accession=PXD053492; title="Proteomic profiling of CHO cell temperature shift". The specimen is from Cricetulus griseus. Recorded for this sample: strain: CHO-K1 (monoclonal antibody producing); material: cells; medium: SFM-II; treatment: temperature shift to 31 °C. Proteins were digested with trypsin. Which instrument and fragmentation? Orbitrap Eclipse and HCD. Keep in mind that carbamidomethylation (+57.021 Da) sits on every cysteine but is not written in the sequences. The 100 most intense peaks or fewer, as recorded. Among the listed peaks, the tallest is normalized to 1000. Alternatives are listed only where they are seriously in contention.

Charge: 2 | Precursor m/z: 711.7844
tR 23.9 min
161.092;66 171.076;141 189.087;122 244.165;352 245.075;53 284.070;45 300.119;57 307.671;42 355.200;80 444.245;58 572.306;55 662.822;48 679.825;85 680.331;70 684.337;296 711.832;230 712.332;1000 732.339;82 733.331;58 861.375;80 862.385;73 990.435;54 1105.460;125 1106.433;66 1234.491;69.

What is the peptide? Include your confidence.
* STEDEECQAEPK (prob. 0.99)

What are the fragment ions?
m/z 244.17: y2
m/z 444.25: y4
m/z 572.31: y5
m/z 732.34: y6
m/z 861.38: y7
m/z 990.44: y8
m/z 1105.46: y9
m/z 1234.49: y10
m/z 189.09: b2
m/z 355.20: y3-H2O
m/z 171.08: b2-H2O
m/z 300.12: b3-H2O
m/z 161.09: a2
m/z 245.08: internal-ED
m/z 862.39: y7 13C